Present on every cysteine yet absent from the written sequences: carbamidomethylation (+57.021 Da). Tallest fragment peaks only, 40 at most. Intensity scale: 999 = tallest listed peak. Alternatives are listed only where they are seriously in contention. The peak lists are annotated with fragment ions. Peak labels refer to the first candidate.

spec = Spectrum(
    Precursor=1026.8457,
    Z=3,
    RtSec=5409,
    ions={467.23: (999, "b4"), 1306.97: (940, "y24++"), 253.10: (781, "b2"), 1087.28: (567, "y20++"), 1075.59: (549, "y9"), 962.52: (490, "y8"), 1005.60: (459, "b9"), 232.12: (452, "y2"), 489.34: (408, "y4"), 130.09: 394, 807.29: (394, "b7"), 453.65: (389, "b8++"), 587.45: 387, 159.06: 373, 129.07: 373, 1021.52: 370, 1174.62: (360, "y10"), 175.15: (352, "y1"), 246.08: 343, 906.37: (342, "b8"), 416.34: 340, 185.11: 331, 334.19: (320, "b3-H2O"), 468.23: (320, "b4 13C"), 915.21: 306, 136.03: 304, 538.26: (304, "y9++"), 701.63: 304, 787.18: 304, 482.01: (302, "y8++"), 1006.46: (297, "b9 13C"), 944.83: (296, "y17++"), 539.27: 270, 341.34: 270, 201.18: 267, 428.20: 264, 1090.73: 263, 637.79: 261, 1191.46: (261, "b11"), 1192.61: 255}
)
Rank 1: HDVDPNEVVSVGDEVEALVLTKEDKEGR (0.90)
Modifications: none | Molecular formula: C130H212N36O50 | Error: -0.0 ppm | Intensity explained: 62% | Backbone bonds with an ion: 12 of 27 | Source protein: Small ribosomal subunit protein bS1 (rpsA, A0QYY6) | Observed mass: 3077.515 Da | Stretches of unproven order: H1-D2, V3-D4, P5-E7, S10-V11, G12-L18, T21-D24, K25-E26

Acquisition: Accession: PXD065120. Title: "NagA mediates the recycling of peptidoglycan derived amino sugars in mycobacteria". This one is from Mycolicibacterium smegmatis. Sample conditions: material: whole cells; medium: Middlebrook 7H9; time: mid-exponential phase (OD600 0.8); genotype: wild type. Digestion was done with trypsin. Source instrument: Orbitrap Fusion. Fragment m/z values are accurate only to about 0.5.